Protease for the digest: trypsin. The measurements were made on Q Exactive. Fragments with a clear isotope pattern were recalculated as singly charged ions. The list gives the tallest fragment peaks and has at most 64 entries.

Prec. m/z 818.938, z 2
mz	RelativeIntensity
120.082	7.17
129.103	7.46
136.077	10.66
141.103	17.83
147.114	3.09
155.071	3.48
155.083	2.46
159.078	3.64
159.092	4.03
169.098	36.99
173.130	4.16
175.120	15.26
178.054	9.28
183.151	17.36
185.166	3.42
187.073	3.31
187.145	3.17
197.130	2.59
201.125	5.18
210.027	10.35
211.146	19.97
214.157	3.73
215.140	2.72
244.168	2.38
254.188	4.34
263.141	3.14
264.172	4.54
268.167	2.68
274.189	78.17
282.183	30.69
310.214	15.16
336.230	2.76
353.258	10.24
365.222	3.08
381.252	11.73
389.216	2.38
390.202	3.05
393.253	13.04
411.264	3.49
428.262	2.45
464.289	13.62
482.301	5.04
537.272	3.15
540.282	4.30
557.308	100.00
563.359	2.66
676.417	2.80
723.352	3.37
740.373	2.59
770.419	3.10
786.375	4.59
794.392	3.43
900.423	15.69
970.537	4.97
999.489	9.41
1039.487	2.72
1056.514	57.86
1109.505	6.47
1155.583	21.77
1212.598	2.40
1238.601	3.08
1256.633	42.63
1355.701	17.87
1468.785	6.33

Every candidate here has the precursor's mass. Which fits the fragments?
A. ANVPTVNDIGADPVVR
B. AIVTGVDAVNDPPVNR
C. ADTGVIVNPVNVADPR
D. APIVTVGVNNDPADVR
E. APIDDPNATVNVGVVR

Select D (APIVTVGVNNDPADVR).

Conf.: 99%
Marked peaks: 557.308 = y5+, 274.189 = y2+, 1056.514 = y10+, 1256.633 = y12+, 169.098 = b2+, 282.183 = b3+, 1155.583 = y11+, 211.146 = int. PI, 1355.701 = y13+, 141.103 = a2+, 183.151 = int. PI-CO, 900.423 = y8+, 175.120 = y1+, 310.214 = int. PIV, 464.289 = b5-H2O+, 381.252 = b4+, 353.258 = a4+, 999.489 = y9+, 1468.785 = y14+, 201.125 = int. VT, 482.301 = b5+, 786.375 = y7+, 264.172 = b3-H2O+, 254.188 = a3+, 540.282 = y5-NH3+, 173.130 = int. VT-CO, 159.078 = int. AD-CO, 411.264 = int. PIVT, 187.073 = int. AD, 1039.487 = y10-NH3+, 563.359 = b6-H2O+, 389.216 = y3+